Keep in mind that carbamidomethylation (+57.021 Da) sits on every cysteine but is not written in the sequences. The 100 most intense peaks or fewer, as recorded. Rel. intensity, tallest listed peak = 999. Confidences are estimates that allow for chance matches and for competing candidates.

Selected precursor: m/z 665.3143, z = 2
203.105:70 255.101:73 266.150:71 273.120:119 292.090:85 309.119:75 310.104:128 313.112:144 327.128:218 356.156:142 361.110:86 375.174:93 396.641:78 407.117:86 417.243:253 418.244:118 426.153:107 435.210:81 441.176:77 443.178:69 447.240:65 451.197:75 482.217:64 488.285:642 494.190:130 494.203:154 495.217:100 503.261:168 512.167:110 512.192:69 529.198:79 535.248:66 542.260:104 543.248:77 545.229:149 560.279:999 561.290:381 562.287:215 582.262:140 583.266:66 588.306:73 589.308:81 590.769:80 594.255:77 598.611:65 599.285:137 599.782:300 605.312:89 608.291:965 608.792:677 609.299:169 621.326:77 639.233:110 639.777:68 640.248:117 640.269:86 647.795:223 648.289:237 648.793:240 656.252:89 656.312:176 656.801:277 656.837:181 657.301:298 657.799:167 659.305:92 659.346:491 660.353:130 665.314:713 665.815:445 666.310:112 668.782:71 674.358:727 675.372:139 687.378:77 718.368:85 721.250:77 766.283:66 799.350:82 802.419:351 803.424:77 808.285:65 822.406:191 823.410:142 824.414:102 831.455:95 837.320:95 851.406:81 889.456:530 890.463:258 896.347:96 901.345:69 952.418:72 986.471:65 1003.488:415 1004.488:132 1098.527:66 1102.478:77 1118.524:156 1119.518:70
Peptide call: NPDNSQWALER
Match probability: 0.99
Other contenders: nothing close
PTMs: none; Formula: C56H84N18O20; Monoisotopic mass: 1328.6109 Da; Error: +2.3 ppm; Intensity explained: 51%; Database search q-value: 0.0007; Protein match: Beta-xylanase (Cthe_1838, A3DGI0); Protein positions: 474-484; Observed mass: 1328.614 Da; Stretches of unproven order: L9-R11
Assigned peaks: 309.119 b3-H2O | 310.104 b3-NH3 | 327.128 b3 | 417.243 y3 | 418.244 y3 isotope | 441.176 b4 | 488.285 y4 | 599.285 y10-H2O++ | 599.782 y10-NH3++ | 608.291 y10++ | 608.792 y10++ isotope | 609.299 y10++ 2nd isotope | 639.233 b6-NH3 | 656.252 b6 | 656.312 p-H2O++ | 656.801 p-NH3++ | 657.301 p-NH3++ isotope | 657.799 p-NH3++ 2nd isotope | 665.314 p++ | 665.815 p++ isotope | 666.310 p++ 2nd isotope | 674.358 y5 | 802.419 y6 | 803.424 y6 isotope | 889.456 y7 | 890.463 y7 isotope | 896.347 b8-NH3 | 986.471 y8-NH3 | 1003.488 y8 | 1004.488 y8 isotope | 1118.524 y9 | 1119.518 y9 isotope

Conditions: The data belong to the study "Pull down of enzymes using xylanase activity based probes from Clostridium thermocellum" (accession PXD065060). Source organism: Acetivibrio thermocellus DSM 2360. Recorded for this sample: strain: DSM 2360; material: secretome; medium: MTC medium with cellobiose. Digestion of the proteins employed trypsin. Instrument used: timsTOF HT.